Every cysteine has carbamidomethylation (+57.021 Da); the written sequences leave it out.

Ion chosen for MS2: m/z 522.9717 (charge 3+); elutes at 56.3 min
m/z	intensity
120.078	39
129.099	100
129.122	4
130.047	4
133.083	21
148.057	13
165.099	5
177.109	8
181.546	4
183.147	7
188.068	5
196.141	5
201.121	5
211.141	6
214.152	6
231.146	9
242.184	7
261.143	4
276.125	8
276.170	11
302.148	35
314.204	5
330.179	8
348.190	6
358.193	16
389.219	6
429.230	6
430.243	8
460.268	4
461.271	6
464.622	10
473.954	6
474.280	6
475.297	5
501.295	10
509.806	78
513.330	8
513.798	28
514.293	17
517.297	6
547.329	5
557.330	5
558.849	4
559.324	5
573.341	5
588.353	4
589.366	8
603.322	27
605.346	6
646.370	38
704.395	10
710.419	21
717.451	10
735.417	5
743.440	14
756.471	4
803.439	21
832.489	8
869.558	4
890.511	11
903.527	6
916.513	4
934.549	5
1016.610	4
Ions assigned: 261.143 is y2 +LE, 358.193 is y3 +P, 429.230 is y4 +A, 557.330 is y5 +K, 704.395 is y6 +F, 832.489 is y7 +K, 903.527 is y8 +A, 1016.610 is y9 +L, 646.370 is y11++ +FQ, 276.170 is b2 +FK, 735.417 is b6, 710.419 is b12++, 130.047 is y1-H2O, 517.297 is precursor-NH3+++, 389.219 is internal FQL, 475.297 is internal AKFK, 120.078 is imm(F)
Proposed peptide: FKFQLAKFKAPLE 0.99
Mods: none; Molecular formula: C78H119N17O17; Monoisotopic mass: 1565.8970 Da; Precursor error: -2.4 ppm; Matched intensity: 25%; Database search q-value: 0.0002; Source protein: Secretoglobin family 1D member 1 (SCGB1D1, O95968); Position in protein: 42-54; Neutral mass: 1565.893 Da; Order not shown by the fragments: F1-K2, F3-Q4

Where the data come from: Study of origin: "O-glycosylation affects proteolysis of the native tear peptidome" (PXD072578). The sample was prepared from Homo sapiens. Sample conditions: material: tear fluid; extract: endogenous peptides (10 kDa filtrate). Peptides analyzed as is, no protease digest. Instrument: Orbitrap Eclipse, HCD.